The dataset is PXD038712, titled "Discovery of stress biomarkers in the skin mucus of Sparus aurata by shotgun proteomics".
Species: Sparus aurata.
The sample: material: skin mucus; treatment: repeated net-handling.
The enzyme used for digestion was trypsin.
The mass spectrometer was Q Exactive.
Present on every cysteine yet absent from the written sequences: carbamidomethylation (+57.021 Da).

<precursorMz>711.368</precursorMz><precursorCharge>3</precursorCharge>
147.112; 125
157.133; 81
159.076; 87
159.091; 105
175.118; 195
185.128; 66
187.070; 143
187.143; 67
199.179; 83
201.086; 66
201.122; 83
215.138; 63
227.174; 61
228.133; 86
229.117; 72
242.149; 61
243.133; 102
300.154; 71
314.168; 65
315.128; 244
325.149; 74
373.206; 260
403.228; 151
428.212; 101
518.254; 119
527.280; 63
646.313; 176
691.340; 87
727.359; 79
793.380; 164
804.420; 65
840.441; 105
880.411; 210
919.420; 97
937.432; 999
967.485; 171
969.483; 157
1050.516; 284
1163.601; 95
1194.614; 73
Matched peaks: y1 +R (175.12), y3 +VE (403.23), y4 +D (518.25), y5 +Q (646.31), y6 +F (793.38), y7 +S (880.41), y8 +G (937.43), y9 +L (1050.52), y10 +L (1163.60), b2 +GE (187.07), b3 +Q (315.13), b4 +L (428.21), b5 +V (527.28), b7 +EA (727.36), b8 +L (840.44), b9 +E (969.48), y8-H2O (919.42), a2 (159.08), internal-AL-CO (157.13), internal-AL (185.13), internal-LL-CO (199.18), internal-EA (201.09), internal-VE-CO (201.12), internal-LE-CO (215.14), internal-LL (227.17), internal-VE (229.12), internal-QL (242.15), internal-LE (243.13), internal-VEA (300.15), internal-EAL (314.17)
Sequence: GEQLVEALELLGSFQDVER (0.99)
PTMs: none
Calculated monoisotopic mass: 2131.0797 Da
Intensity explained: 80%
Protein's organism: Sparus aurata
Measured neutral mass: 2131.082 Da
Residues whose order the peaks leave open: G1-E2, E6-A7, V17-E18